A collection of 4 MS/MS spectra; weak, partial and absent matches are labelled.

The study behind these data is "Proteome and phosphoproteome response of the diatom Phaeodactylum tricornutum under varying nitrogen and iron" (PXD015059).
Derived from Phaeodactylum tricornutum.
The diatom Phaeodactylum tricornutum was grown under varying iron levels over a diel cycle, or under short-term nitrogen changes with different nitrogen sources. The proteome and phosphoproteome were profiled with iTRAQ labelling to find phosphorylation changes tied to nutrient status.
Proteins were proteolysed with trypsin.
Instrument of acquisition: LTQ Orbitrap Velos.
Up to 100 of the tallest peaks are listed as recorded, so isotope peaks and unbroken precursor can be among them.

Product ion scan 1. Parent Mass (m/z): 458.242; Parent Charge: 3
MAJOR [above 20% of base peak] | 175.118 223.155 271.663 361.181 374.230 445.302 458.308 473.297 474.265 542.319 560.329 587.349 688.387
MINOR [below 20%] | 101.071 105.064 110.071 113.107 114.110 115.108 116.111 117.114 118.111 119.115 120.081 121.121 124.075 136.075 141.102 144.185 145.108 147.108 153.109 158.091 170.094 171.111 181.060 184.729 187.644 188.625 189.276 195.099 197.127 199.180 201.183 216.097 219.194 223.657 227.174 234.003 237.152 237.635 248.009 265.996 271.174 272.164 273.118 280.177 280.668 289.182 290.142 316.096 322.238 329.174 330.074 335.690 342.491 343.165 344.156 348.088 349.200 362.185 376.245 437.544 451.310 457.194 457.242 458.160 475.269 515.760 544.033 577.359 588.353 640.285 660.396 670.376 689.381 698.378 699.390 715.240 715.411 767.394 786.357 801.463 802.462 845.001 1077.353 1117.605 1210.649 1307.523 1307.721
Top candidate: [iTRAQ8plex]-S[Phospho]VSQLIADR
Chance of being right: 98%
Close rivals: none found
Explained peaks:
- 101.07: Q immonium
- 113.11: reporter ion
- 114.11: reporter ion
- 115.11: reporter ion
- 116.11: reporter ion
- 117.11: reporter ion
- 118.11: reporter ion
- 119.12: reporter ion
- 121.12: reporter ion
- 158.09: y1-NH3
- 175.12: y1
- 199.18: int LI-CO
- 216.10: int SQ
- 227.17: int LI
- 237.64: y4^2
- 273.12: y2-NH3
- 290.14: y2
- 343.17: y3-H2O
- 344.16: y3-NH3
- 349.20: y6-H2O^2
- 361.18: y3
- 362.19: y3 iso1
- 473.30: b2-H3PO4
- 474.27: y4
- 475.27: y4 iso1
- 560.33: b3-H3PO4
- 587.35: y5
- 588.35: y5 iso1
- 688.39: b4-H3PO4
- 698.38: y6-NH3
- 715.41: y6
- 786.36: b4
- 801.46: b5-H3PO4
- 802.46: b5-H3PO4 iso1

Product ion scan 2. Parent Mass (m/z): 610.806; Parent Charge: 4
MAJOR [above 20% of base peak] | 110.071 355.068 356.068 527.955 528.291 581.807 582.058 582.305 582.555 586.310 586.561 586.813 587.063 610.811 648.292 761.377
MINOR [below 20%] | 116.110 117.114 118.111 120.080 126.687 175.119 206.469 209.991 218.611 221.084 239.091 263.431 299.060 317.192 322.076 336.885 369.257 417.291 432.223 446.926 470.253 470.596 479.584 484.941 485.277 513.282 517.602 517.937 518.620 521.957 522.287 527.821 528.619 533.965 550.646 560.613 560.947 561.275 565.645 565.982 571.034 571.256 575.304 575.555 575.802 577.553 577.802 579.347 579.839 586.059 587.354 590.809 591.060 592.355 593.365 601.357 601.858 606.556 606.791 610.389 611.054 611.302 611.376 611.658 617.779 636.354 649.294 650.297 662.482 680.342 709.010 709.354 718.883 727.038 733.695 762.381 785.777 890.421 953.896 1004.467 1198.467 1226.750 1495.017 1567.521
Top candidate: [iTRAQ8plex]-K[iTRAQ8plex]TS[Phospho]FFHNELSEDAAR
Chance of being right: 70%
Close rivals: [iTRAQ8plex]-K[iTRAQ8plex]T[Phospho]SFFHNELSEDAAR (30%)
Explained peaks (first sequence):
- 110.07: H immonium
- 116.11: reporter ion
- 117.11: reporter ion
- 118.11: reporter ion
- 175.12: y1
- 317.19: y3
- 369.26: b1^2
- 432.22: y4
- 479.58: b6^3
- 517.60: b7^3
- 517.94: b7^3 iso1
- 527.82: b4-H3PO4^2
- 560.61: b8^3
- 560.95: b8^3 iso1
- 571.26: y10^2
- 586.31: precursor-H3PO4^4
- 586.56: precursor-H3PO4^4 iso1
- 586.81: precursor-H3PO4^4 iso2
- 587.06: precursor-H3PO4^4 iso3
- 601.36: b5-H3PO4^2
- 601.86: b5-H3PO4^2 iso1
- 606.56: precursor-NH3^4
- 648.29: y6
- 649.29: y6 iso1
- 650.30: y6 iso2
- 718.88: b6^2
- 761.38: y7
- 762.38: y7 iso1
- 890.42: y8
- 1004.47: y9

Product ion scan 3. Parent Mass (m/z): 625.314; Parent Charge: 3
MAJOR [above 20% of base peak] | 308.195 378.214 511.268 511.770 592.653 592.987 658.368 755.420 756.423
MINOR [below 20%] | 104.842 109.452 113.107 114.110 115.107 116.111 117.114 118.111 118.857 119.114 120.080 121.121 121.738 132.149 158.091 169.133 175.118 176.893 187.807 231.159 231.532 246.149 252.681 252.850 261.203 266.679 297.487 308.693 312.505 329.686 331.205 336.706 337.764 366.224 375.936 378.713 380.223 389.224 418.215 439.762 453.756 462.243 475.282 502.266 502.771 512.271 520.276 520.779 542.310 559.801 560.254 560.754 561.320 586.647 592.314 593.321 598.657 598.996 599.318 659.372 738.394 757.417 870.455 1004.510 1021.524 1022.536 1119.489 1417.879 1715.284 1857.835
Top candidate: [iTRAQ8plex]-RAT[Phospho]GSFDPPVMGVR
Chance of being right: 98%
Close rivals: none found
Explained peaks:
- 113.11: reporter ion
- 114.11: reporter ion
- 115.11: reporter ion
- 116.11: reporter ion
- 117.11: reporter ion
- 118.11: reporter ion
- 119.11: reporter ion
- 121.12: reporter ion
- 158.09: y1-NH3
- 175.12: y1
- 231.16: b1^2
- 266.68: b2^2
- 308.20: b3-H3PO4^2
- 329.69: y6^2
- 331.21: y3
- 336.71: b4-H3PO4^2
- 378.21: y7^2
- 378.71: y7^2 iso1
- 380.22: b5-H3PO4^2
- 453.76: b6-H3PO4^2
- 462.24: y4
- 511.27: b7-H3PO4^2
- 511.77: b7-H3PO4^2 iso1
- 512.27: b7-H3PO4^2 iso2
- 559.80: b8-H3PO4^2
- 560.25: b7^2
- 560.75: b7^2 iso1
- 561.32: y5
- 592.65: precursor-H3PO4^3
- 592.99: precursor-H3PO4^3 iso1
- 593.32: precursor-H3PO4^3 iso2
- 658.37: y6
- 659.37: y6 iso1
- 738.39: y7-NH3
- 755.42: y7
- 756.42: y7 iso1
- 870.46: y8
- 1021.52: b7-H3PO4
- 1022.54: b7-H3PO4 iso1
- 1119.49: b7

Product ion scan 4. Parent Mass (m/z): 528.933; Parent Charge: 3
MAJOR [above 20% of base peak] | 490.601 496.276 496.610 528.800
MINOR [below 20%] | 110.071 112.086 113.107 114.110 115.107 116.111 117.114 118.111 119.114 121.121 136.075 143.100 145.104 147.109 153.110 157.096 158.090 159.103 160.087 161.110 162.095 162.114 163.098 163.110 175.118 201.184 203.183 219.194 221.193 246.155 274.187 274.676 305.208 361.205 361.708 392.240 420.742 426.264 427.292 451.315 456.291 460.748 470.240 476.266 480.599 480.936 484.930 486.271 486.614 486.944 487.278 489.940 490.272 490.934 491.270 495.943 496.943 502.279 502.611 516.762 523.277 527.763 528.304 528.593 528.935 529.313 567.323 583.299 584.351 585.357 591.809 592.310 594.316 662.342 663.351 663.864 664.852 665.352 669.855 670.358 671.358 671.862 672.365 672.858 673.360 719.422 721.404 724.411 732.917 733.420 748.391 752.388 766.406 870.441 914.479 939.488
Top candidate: [iTRAQ8plex]-SMAATHQIS[Phospho]VR
Chance of being right: 99%
Close rivals: none found
Explained peaks:
- 110.07: H immonium
- 112.09: R-NH3 immonium
- 113.11: reporter ion
- 114.11: reporter ion
- 115.11: reporter ion
- 116.11: reporter ion
- 117.11: reporter ion
- 118.11: reporter ion
- 119.11: reporter ion
- 121.12: reporter ion
- 158.09: y1-NH3
- 175.12: y1
- 274.19: y2
- 305.21: tag ion
- 361.21: y6-H3PO4^2
- 361.71: y6-H3PO4^2 iso1
- 392.24: b1
- 456.29: y4-H3PO4
- 496.28: precursor-H3PO4^3
- 496.61: precursor-H3PO4^3 iso1
- 496.94: precursor-H3PO4^3 iso2
- 523.28: b2
- 584.35: y5-H3PO4
- 585.36: y5-H3PO4 iso1
- 594.32: b3
- 665.35: b4
- 721.40: y6-H3PO4
- 748.39: b5-H2O
- 766.41: b5